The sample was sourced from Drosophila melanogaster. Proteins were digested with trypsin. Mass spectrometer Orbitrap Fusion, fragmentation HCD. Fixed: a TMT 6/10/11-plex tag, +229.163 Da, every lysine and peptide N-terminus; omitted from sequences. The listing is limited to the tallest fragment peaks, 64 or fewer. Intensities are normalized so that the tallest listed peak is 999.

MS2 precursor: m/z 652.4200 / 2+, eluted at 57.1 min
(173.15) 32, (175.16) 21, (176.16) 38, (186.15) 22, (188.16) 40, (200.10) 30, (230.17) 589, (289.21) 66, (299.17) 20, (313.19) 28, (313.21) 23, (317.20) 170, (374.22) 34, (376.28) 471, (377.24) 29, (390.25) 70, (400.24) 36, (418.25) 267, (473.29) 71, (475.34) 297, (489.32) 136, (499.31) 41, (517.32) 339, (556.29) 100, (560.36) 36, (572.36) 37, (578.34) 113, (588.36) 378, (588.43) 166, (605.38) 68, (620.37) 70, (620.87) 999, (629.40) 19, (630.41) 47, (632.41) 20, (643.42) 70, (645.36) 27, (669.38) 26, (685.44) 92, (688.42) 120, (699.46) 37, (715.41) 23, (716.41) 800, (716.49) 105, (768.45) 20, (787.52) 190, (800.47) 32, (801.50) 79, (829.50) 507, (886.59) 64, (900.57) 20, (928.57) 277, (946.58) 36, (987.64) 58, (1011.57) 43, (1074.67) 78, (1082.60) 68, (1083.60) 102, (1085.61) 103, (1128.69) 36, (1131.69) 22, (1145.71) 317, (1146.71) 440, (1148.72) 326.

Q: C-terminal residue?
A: Lysine, written K.

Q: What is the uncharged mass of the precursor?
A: Mass (neutral) 1302.825 Da, computed as (m/z − 1.00728) × 2.

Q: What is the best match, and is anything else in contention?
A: STVAQIVK, confident, 99%

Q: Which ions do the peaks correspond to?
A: 200.10 AQ internal; 230.17 whole tag; 289.21 a1; 299.17 VAQ internal; 313.19 AQI internal; 317.20 b1; 376.28 y1; 390.25 a2; 400.24 b2-H2O; 418.25 b2; 475.34 y2; 489.32 a3; 499.31 b3-H2O; 517.32 b3; 560.36 a4; 588.36 b4; 588.43 y3; 643.42 p-H2O^2; 688.42 a5; 699.46 y4-NH3; 716.41 b5; 716.49 y4; 787.52 y5; 801.50 a6; 829.50 b6; 886.59 y6; 900.57 a7; 928.57 b7; 987.64 y7

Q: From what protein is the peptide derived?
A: ATP synthase subunit alpha, mitochondrial (blw, P35381), residues 253 to 260.

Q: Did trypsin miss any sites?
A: Missed cleavages: none.

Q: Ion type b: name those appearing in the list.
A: b1, b2, b3, b4, b5, b6 and b7.